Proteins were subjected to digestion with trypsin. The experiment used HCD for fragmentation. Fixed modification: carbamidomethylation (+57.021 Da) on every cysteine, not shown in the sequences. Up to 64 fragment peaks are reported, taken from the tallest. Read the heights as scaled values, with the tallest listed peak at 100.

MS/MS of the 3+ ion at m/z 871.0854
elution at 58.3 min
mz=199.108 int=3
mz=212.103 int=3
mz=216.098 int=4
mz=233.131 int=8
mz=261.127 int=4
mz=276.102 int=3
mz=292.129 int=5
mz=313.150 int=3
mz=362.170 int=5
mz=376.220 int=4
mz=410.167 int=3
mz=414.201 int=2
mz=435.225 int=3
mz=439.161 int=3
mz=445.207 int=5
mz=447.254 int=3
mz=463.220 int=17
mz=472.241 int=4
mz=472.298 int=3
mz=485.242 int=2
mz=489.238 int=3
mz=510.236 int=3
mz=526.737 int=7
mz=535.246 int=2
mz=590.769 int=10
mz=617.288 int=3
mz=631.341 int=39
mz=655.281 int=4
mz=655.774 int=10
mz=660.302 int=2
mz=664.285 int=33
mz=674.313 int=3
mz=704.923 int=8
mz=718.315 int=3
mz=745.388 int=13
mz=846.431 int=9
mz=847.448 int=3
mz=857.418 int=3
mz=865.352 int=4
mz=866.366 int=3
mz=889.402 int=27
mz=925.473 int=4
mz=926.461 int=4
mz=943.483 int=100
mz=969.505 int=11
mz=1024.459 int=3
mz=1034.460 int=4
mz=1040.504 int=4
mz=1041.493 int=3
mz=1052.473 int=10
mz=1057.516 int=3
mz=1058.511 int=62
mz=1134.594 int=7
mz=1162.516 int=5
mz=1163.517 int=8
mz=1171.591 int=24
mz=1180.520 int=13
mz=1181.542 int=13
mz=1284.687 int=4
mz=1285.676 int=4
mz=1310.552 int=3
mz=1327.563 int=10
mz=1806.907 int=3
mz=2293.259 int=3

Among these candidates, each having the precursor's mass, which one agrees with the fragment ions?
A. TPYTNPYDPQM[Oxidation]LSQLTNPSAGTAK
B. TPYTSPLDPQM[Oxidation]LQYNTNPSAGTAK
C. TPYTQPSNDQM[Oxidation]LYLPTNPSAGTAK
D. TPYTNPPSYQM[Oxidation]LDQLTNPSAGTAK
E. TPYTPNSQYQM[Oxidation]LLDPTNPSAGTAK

Candidate E. The matched b and y ions number 9 for A, 8 for B, 11 for C, 9 for D and 18 for E.

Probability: 98%
Ions assigned: 376.220 (y4), 447.254 (y5), 631.341 (y7), 745.388 (y8), 846.431 (y9), 943.483 (y10), 472.241 (y10(2+)), 1058.511 (y11), 1171.591 (y12), 1284.687 (y13), 199.108 (b2), 362.170 (b3), 463.220 (b4), 674.313 (b6), 889.402 (b8), 1052.473 (b9), 1180.520 (b10), 1327.563 (b11), 925.473 (y10-18), 926.461 (y10-17), 1040.504 (y11-18), 1041.493 (y11-17), 445.207 (b4-18), 1034.460 (b9-18), 1162.516 (b10-18), 1163.517 (b10-17), 1310.552 (b11-17), 435.225 (a4), 212.103 (int PN), 216.098 (int SQ), 233.131 (int M[Oxidation]L-28), 261.127 (int M[Oxidation]L), 276.102 (int QM[Oxidation]), 292.129 (int QY), 313.150 (int TPN), 414.201 (int PSAGT), 439.161 (int YQM[Oxidation]), 489.238 (int M[Oxidation]LLD), 660.302 (int PYTPNS), 718.315 (int PNSQYQ)